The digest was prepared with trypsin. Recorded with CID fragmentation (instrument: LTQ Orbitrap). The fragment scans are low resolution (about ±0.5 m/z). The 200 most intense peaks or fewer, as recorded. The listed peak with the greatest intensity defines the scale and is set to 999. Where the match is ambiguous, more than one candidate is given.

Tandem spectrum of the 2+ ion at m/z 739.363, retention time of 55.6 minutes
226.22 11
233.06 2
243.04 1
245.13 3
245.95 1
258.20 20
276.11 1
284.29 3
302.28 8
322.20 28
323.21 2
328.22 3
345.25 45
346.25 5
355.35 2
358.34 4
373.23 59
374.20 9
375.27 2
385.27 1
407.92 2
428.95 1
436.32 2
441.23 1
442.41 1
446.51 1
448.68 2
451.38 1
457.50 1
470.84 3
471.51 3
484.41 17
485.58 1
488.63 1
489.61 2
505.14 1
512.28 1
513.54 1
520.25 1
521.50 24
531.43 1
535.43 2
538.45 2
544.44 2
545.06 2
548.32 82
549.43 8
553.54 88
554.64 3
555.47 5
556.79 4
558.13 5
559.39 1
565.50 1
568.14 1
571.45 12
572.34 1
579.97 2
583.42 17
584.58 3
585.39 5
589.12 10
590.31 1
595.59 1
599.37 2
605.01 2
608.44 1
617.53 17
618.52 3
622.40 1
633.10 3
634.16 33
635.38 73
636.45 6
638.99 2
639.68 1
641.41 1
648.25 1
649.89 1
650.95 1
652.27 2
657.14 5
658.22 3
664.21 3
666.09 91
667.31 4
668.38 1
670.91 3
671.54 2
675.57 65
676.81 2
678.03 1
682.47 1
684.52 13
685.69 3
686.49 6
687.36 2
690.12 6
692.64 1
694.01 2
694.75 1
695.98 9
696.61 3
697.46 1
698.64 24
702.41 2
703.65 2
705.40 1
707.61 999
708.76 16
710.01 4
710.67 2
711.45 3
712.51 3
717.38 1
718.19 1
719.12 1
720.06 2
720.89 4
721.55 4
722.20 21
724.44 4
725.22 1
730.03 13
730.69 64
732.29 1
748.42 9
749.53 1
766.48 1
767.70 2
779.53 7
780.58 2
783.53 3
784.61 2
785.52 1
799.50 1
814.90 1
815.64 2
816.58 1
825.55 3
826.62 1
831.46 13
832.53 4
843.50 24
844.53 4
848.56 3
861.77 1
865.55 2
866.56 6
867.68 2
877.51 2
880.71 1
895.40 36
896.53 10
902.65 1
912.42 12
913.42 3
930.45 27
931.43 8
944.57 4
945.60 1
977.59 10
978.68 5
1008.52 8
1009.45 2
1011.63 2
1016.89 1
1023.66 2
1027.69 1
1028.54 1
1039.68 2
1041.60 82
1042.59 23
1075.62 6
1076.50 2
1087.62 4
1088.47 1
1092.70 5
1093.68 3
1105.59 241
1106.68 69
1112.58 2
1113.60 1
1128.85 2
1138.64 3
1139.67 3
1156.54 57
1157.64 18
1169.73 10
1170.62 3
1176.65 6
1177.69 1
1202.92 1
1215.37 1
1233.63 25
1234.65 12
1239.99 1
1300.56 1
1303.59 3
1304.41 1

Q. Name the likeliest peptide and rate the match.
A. FPGAPIM[Oxidation]LSPEM[Oxidation]R 99%

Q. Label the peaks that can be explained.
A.
ion	m/z
y2	322.20
a4	345.25
b4	373.23
b4 isotope	374.20
y4	548.32
y4 isotope	549.43
y9^2+	553.54
y5	635.38
y5 isotope	636.45
y12^2+	666.09
b8	843.50
b8 isotope	844.53
y7	895.40
y7 isotope	896.53
b9	930.45
b9 isotope	931.43
y9	1105.59
y9 isotope	1106.68
b11	1156.54
b11 isotope	1157.64
y11	1233.63
y11 isotope	1234.65

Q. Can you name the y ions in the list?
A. y2, y4, y5, y7, y9, y11 and y12.

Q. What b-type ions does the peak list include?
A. b4, b8, b9 and b11.

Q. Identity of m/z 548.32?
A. m/z 548.32 = y4; the last 4 residues (PEMR), charge 1+.